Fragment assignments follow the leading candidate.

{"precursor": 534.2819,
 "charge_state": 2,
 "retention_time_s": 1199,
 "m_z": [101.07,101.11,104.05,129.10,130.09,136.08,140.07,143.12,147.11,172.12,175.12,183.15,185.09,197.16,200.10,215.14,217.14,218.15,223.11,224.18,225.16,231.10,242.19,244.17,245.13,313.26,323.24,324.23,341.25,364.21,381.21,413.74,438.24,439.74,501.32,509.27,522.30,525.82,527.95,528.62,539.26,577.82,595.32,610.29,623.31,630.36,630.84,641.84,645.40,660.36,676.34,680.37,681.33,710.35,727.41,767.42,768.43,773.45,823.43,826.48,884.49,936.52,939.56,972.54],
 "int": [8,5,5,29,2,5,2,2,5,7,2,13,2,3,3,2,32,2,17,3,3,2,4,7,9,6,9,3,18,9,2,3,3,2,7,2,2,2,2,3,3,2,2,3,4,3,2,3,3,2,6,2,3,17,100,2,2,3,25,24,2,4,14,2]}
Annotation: y1 +K (147.11), y3 +YA (381.21), y4 +G (438.24), y5 +A (509.27), y6 +N (623.31), y7 +S (710.35), y8 +I (823.43), y9 +I (936.52), b2 +MI (245.13), y1-H2O (129.10), y1-NH3 (130.09), a2 (217.14), Imm-K (101.11), Imm-M (104.05), Imm-Y (136.08)
Possible peptides:
* MIISNAGYAK (0.99)
Modified residues: none; Calculated mass: 1066.5481 Da; Matched intensity: 31%; Backbone bonds with an ion: 8 of 9; From protein: ATP-dependent zinc metalloprotease FtsH (ftsH, F0RAL5); Residues: 62-71; Organism: Cellulophaga lytica; Precursor neutral mass: 1066.549 Da; Specificity: one end was not made by the enzyme; Residues the ladder does not order: Y8-A9

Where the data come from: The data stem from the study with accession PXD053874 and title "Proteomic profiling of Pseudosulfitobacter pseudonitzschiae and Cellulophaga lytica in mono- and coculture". The study's record names Cellulophaga lytica and Pseudosulfitobacter pseudonitzschiae. Sample conditions: material: cells from agar colonies; medium: RMAR agar (1.2% agar). Proteolysis was carried out with trypsin. The spectra come from Orbitrap Exploris 480, and fragmentation was by HCD.